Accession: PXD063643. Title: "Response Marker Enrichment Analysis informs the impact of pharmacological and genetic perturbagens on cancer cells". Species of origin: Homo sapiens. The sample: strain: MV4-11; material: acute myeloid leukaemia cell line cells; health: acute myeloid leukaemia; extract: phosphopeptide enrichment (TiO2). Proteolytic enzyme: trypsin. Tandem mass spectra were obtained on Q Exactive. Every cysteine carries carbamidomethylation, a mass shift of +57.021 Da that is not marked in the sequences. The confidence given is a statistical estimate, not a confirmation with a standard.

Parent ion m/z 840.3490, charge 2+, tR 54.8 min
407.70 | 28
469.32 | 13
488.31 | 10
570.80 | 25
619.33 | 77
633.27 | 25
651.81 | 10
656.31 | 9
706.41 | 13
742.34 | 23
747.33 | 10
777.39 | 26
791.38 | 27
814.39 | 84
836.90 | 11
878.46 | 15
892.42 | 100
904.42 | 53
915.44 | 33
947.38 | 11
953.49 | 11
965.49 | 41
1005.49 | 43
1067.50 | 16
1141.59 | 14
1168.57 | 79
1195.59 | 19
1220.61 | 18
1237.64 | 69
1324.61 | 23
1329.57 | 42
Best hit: S(ph)MGETESGDAFLDLK
Estimated confidence: 0.85
Mass error: +2.2 ppm
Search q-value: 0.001
Protein: Eukaryotic translation initiation factor 4E transporter (EIF4ENIF1, Q9NRA8)
Precursor neutral mass: 1678.683 Da
Interpreted peaks:
mz,ion
965.49,y9
1324.61,y12
1195.59,y11
878.46,y8
706.41,y6
488.31,y4